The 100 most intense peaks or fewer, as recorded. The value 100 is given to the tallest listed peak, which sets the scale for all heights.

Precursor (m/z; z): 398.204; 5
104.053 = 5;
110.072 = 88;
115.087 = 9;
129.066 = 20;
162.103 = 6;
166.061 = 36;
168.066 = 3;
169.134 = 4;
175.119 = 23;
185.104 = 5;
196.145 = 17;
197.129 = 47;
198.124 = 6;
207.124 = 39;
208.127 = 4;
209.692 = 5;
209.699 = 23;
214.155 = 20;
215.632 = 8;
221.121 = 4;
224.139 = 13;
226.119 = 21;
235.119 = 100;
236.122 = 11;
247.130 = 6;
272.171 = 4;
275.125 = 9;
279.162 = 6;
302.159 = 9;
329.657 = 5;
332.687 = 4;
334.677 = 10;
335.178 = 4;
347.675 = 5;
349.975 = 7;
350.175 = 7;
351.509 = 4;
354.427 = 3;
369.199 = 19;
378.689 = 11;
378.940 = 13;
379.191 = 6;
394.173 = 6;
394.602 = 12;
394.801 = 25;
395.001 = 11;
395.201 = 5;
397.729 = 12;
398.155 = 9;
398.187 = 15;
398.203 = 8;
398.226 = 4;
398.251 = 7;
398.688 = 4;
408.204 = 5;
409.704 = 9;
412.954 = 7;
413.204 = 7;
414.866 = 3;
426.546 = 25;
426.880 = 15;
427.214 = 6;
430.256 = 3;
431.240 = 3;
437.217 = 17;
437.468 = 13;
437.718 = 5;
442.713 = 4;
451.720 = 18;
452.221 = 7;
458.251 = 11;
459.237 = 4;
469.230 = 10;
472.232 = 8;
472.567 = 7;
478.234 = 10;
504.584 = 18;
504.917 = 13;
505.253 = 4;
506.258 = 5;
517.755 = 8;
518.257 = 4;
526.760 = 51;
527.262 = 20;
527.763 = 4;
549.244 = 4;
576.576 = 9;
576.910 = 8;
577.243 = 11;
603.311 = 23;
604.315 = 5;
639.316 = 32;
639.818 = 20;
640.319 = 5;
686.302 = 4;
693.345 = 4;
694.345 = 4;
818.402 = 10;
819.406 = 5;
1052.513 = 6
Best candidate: QIPHPHPQPHSQPHGHR - 99%
Modified residues: none | Chemical formula: C87H127N33O22 | Calculated monoisotopic mass: 1985.9833 Da | Backbone bonds with an ion: 11 of 16 | Protein match: Pleckstrin homology-like domain family A member 1 (PHLDA1, Q8WV24) | Residues: 376-392 | Measured neutral mass: 1985.984 Da
Peak labels: 175.12: y1, 369.20: y3, 185.10: y3++, 506.26: y4, 603.31: y5, 302.16: y5++, 818.40: y7, 409.70: y7++, 478.23: y8++, 1052.51: y9, 526.76: y9++, 351.51: y9+++, 639.32: y11++, 426.55: y11+++, 472.23: y12+++, 504.58: y13+++, 349.98: y15^5, 469.23: y8-H2O++, 517.76: y9-H2O++, 224.14: b2-H2O, 458.25: b4-H2O, 459.24: b4-NH3, 693.35: b6-NH3, 214.16: a2, 394.60: parent-H2O^5, 394.80: parent-NH3^5, 398.20: parent^5, 198.12: int. PQ-CO, 207.12: int. PH-CO, 226.12: int. PQ, 235.12: int. PH, 694.35: int. PHPHPQ, 110.07: imm(H), 208.13: int. PH-CO isotope, 236.12: int. PH isotope, 350.18: y15^5 isotope, 395.00: parent-NH3^5 isotope, 395.20: parent-NH3^5 2nd isotope, 426.88: y11+++ isotope, 427.21: y11+++ 2nd isotope, 472.57: y12+++ isotope, 504.92: y13+++ isotope, 505.25: y13+++ 2nd isotope, 518.26: y9-H2O++ isotope, 527.26: y9++ isotope, 527.76: y9++ 2nd isotope, 604.32: y5 isotope, 639.82: y11++ isotope, 640.32: y11++ 2nd isotope, 819.41: y7 isotope

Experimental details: Organism: Homo sapiens. Conditions of this sample: strain: U2OS; material: cells; extract: SUMO-modified peptides enriched; method: Q Exactive HF, fractionated; fraction: fraction 6. Fragmentation was done with HCD.